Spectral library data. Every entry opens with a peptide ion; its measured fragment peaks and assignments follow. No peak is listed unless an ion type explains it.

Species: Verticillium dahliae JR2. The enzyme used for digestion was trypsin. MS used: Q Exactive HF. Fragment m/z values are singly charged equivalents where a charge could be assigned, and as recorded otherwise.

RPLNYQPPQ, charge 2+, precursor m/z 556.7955
<pre>
(84.045 57) "imm Q-NH3"
(86.097 235) "imm L/I"
(101.071 59) "imm Q"
(136.076 236) "imm Y"
(147.077 60) "y1"
(195.114 50) "int. PP"
(227.102 22) "y2-NH3"
(244.129 397) "y2"
(254.161 21) "b2"
(324.158 28) "y3-NH3"
(341.182 999) "y3"
(481.289 99) "b4"
(644.354 114) "b5"
(744.417 331) "a6"
(755.386 116) "b6-NH3"
(772.411 749) "b6"
(869.461 41) "b7"
</pre>
Posterior probability: 0.99

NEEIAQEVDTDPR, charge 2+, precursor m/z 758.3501
<pre>
(175.119 53) "y1"
(200.103 17) "int. AQ"
(215.139 19) "int. EI-CO"
(216.098 75) "a2"
(226.082 52) "b2-H2O"
(227.065 23) "b2-NH3"
(243.132 13) "int. EI"
(244.093 300) "b2"
(254.161 14) "y2-H2O"
(255.145 23) "y2-NH3"
(259.092 19) "int. EE"
(272.172 999) "y2"
(329.146 11) "int. AQE"
(355.125 25) "b3-H2O"
(356.107 40) "b3-NH3"
(373.135 327) "b3"
(458.224 10) "a4"
(469.193 12) "b4-NH3"
(486.218 50) "b4"
(488.245 28) "y4"
(557.258 17) "b5"
(603.273 46) "y5"
(702.342 44) "y6"
(831.383 77) "y7"
(942.420 20) "y8-NH3"
(959.443 85) "y8"
(1030.479 217) "y9"
(1143.564 79) "y10"
(1272.603 39) "y11"
</pre>
Posterior probability: 0.99

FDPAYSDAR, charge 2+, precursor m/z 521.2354
<pre>
(120.081 535) "imm F"
(136.075 55) "imm Y"
(141.102 412) "int. PA-CO"
(158.093 23) "y1-NH3"
(169.097 480) "int. PA"
(175.119 86) "y1"
(185.092 10) "int. DP-CO"
(213.087 25) "int. DP"
(235.108 286) "a2"
(246.156 778) "y2"
(263.102 167) "b2"
(284.124 41) "int. DPA"
(332.160 60) "a3"
(361.182 37) "y3"
(366.130 15) "int. YSD"
(431.188 15) "b4"
(448.215 212) "y4"
(534.220 93) "int. PAYSD"
(611.278 738) "y5"
(682.316 606) "y6"
(779.367 999) "y7"
(894.394 14) "y8"
</pre>
Posterior probability: 0.99